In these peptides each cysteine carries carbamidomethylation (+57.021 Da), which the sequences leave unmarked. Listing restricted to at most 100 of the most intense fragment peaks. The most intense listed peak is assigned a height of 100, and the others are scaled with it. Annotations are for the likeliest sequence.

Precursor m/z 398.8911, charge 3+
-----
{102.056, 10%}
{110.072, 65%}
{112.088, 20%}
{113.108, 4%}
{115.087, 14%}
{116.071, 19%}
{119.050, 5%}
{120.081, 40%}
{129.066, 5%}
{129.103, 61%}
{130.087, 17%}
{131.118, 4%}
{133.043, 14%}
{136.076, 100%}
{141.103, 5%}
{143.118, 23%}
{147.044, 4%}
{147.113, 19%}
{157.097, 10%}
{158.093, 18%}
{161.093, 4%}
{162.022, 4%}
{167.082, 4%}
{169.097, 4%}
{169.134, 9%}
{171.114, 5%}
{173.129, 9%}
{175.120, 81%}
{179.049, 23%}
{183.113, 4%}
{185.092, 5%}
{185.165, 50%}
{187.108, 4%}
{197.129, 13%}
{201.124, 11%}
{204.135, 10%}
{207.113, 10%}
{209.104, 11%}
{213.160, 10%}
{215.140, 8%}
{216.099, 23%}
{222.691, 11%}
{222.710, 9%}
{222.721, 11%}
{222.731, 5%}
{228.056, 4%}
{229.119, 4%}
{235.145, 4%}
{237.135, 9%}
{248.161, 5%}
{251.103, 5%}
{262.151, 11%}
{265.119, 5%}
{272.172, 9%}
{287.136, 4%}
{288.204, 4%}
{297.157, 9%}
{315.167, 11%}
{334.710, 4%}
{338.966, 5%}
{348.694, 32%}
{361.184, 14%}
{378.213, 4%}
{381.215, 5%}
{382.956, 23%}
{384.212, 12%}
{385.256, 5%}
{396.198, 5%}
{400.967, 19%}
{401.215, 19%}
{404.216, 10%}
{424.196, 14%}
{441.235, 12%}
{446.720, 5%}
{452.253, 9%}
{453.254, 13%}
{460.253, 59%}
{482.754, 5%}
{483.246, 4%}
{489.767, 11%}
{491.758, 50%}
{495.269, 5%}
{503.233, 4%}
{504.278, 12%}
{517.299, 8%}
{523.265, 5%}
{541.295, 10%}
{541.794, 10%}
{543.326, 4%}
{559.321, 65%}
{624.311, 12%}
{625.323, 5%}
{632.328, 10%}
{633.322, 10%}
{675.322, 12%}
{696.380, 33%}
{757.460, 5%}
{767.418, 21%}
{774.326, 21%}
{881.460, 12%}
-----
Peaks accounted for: 175.120 y1 +R; 361.184 y3 +AD; 460.253 y4 +V; 559.321 y5 +V; 696.380 y6 +H; 348.694 y6²⁺; 767.418 y7 +A; 384.212 y7²⁺; 881.460 y8 +N; 441.235 y8²⁺; 491.758 y9²⁺ +T; 541.295 y10²⁺ +V; 213.160 b2 +IV; 158.093 y1-NH3; 482.754 y9-H2O²⁺; 483.246 y9-NH3²⁺; 185.165 a2; 287.136 int TNA; 297.157 int VTN-H2O; 315.167 int VTN; 424.196 int TNAH; 110.072 imm(H); 112.088 imm(R-NH3); 541.794 y10²⁺+i
Peptide matches:
* IVTNAHVVADR	99%
Molecular formula: C51H87N17O16
Calculated monoisotopic mass: 1193.6517 Da
Precursor error: -0.2 ppm
Share of listed intensity explained: 42%
From protein: Serine protease HTRA2, mitochondrial (HTRA2, O43464)
Organism: Homo sapiens
Neutral mass: 1193.651 Da
Order taken from the database: A9-D10

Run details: The sample is from Homo sapiens. Recorded for this sample: material: bladder tissue; method: LC-MS/MS, Q Exactive HF. MS/MS fragmentation: HCD.